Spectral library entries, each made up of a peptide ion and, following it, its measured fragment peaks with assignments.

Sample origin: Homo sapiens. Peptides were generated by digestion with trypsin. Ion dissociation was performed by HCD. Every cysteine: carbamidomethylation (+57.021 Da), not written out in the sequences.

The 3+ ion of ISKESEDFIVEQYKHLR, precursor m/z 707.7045
120.081	149	immonium F
129.102	999	?
136.076	129	immonium Y
173.129	142	a2
175.119	325	y1
185.165	38	?
187.144	43	?
198.124	77	int(SK-H2O)
199.072	48	int(ES-H2O)
199.108	50	?
201.123	117	b2
213.135	57	y3++
216.134	336	int(SK)
217.082	65	int(ES)
229.118	60	int(VE)
233.165	46	int(FI-CO)
235.108	61	int(DF-CO)
240.098	45	?
240.134	81	int(KE-H2O)
245.077	41	int(ED)
251.150	35	int(HL)
258.145	57	int(KE)
261.160	35	int(FI)
263.103	63	int(DF)
288.203	152	y2
292.165	35	int(YK)
309.156	34	?
327.165	35	int(SKE-H2O)
328.113	40	int(ESE-H2O)
329.220	40	b3
332.110	182	int(SED)
345.177	97	int(SKE)
346.124	39	int(ESE)
357.177	56	int(VEQ)
376.187	57	int(DFI)
392.145	43	int(EDF)
408.236	61	y3-NH3
413.737	93	?
414.230	57	y6-NH3++
425.262	375	y3
440.251	52	b4-H2O
443.141	101	?
451.184	49	?
458.261	90	b4
461.151	58	int(ESED)
468.719	44	b8++
474.222	37	int(KESE)
478.259	65	y7-H2O++
479.177	109	int(SEDF)
487.265	91	y7++
536.799	172	y8++
553.357	251	y4
580.227	43	?
590.209	79	?
590.250	34	?
593.342	64	y9++
608.221	76	?
635.327	59	?
641.002	55	y15+++
664.010	39	?
666.876	91	y10++
670.010	60	y16+++
670.345	86	y16+++ M+1
674.337	40	b6
676.282	41	?
716.421	380	y5
721.304	34	?
724.388	55	y11++
724.893	68	y11++ M+1
736.319	55	?
788.914	47	y12++
789.362	69	b7
823.347	40	?
823.421	39	y13-H2O++
827.459	53	y6-NH3
832.426	192	y13++
844.479	425	y6
849.403	65	?
887.943	57	y14-H2O++
888.448	69	y14-H2O++ M+1
896.946	169	y14++
918.424	71	b8-H2O
936.431	230	b8
948.478	42	?
955.515	74	y7-H2O
956.499	111	y7-NH3
960.999	82	y15++
961.499	109	y15++ M+1
973.522	772	y7
1004.510	110	y16++
1049.516	101	b9
1055.573	68	y8-NH3
1072.589	820	y8
1165.552	36	?
1185.673	190	y9
1332.748	93	y10
1447.787	70	?
1448.789	75	?
1496.801	33	?
1663.859	35	y13
Match probability: 99%

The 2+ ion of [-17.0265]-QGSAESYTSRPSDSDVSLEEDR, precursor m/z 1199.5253
112.088	17	immonium R-NH3
116.071	17	?
158.093	22	y1-NH3
175.120	667	y1
196.166	10	?
252.098	10	?
256.095	14	b3
273.121	24	y2-NH3
281.125	13	?
290.147	295	y2
299.136	29	a4
309.118	14	b4-H2O
327.132	63	b4
419.189	229	y3
456.174	94	b5
483.720	15	?
513.203	15	?
525.197	55	b6-H2O
531.208	27	y4-NH3
543.204	22	b6
548.233	47	y4
638.082	13	?
661.319	27	y5
673.310	14	?
688.266	62	b7-H2O
731.321	18	y6-NH3
748.352	131	y6
796.365	51	y14++
847.417	937	y7
928.419	18	y16++
944.433	16	y8-H2O
962.446	28	y8
963.438	55	y17-NH3++
963.927	23	?
971.933	315	y17++
1032.463	22	y9-NH3
1049.479	991	y9
1115.481	21	y20++
1146.495	28	y10-H2O
1163.026	22	?
1164.503	54	y10
1171.502	20	?
1177.519	102	?
1178.507	150	?
1182.013	51	?
1184.532	96	?
1185.016	104	?
1186.528	21	?
1190.520	432	precursor-H2O++
1201.478	597	?
1251.558	15	y11
1252.552	52	?
1330.603	21	?
1331.564	49	b13-H2O
1348.596	295	y12
1349.572	999	b13
1352.618	26	?
1551.627	539	b15
1650.696	69	b16
1652.681	20	?
1676.778	37	?
1737.725	27	b17
1851.793	44	?
1979.863	82	b19
2108.893	98	b20
2110.877	50	?
2223.937	224	b21
2224.923	342	b21 M+1
Match probability: 99%